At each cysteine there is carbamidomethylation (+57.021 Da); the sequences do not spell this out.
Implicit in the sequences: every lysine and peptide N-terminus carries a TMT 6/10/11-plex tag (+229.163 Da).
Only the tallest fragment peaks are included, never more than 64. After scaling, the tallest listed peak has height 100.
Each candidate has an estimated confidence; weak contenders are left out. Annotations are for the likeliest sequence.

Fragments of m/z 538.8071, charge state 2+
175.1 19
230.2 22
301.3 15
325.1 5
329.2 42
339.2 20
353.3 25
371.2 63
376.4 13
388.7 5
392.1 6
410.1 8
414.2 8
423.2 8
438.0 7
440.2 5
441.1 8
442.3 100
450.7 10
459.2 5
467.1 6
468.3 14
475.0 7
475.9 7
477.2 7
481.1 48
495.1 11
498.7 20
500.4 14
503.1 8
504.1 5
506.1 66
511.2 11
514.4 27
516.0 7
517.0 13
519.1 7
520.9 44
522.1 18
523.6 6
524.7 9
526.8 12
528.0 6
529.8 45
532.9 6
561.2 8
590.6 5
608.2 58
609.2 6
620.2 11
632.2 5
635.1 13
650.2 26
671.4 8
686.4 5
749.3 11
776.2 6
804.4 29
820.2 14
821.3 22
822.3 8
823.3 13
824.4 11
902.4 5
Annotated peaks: 175.1 [y(1)], 371.2 [y(3)], 329.2 [b(1)], 442.3 [b(2)], 902.4 [b(6)], 353.3 [y(3)-H2O], 440.2 [y(4)-H3PO4], 804.4 [b(6)-H3PO4], 301.3 [a(1)], 414.2 [a(2)], 529.8 [p-H2O 2+]
Top hit: VIPS[+79.9663]PVR - high, 95%
Mods: phosphorylation on S4; Chemical formula: C43[13C]4H83N11[15N]O14P; Intensity explained: 33%; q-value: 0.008; Protein's organism: Mus musculus

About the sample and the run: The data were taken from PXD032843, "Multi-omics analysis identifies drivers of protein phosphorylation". The sample comes from Mus musculus. Sample details: strain: Collaborative Cross strains (mixed in multiplex); material: liver; treatment: fasted 6 hours; extract: Fe-NTA phosphopeptide enrichment; multiplexed samples: male and female mice of 58 Collaborative Cross strains plus pooled reference. Proteolysis: trypsin. Acquired with CID fragmentation. Low-resolution MS/MS; allow 0.5 m/z on fragment masses.